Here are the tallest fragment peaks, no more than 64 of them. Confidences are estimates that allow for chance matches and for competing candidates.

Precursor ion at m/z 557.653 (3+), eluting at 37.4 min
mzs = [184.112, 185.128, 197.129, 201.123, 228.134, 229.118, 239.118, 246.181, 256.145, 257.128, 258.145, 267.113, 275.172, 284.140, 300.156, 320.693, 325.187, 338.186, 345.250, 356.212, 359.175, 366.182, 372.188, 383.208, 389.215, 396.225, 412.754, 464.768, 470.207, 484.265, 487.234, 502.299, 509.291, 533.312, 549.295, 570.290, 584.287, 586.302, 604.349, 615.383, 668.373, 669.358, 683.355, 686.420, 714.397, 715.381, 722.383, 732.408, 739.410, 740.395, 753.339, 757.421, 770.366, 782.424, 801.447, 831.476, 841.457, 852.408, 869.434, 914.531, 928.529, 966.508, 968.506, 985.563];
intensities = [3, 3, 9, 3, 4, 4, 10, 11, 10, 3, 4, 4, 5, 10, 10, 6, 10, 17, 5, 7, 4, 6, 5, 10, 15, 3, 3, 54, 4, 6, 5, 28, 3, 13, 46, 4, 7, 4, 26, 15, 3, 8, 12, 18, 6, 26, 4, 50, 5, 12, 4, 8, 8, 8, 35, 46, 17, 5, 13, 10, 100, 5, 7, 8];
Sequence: QTGKTAVALDAILNQK
Conf.: confident
Calculated monoisotopic mass: 1669.9363 Da
Order not shown by the fragments: Q1-V7, Q15-K16
Peak assignments:
801.447  y7
502.299  y4
686.420  y6
389.215  y3
615.383  y5
740.395  b8-NH3
914.531  y8
300.156  internal ALD
757.421  b8
985.563  y9
669.358  b7-NH3
968.506  b10-NH3
484.265  b10-H2O++
372.188  y3-NH3
739.410  b8-H2O
275.172  y2
258.145  y2-NH3
570.290  b6-NH3
668.373  b7-H2O

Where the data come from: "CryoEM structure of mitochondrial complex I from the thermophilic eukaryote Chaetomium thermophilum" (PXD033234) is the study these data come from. Material from Thermochaetoides thermophila was analysed. The proteins underwent trypsin digestion. For these measurements the instrument was Orbitrap Fusion Lumos and fragmentation was done by HCD.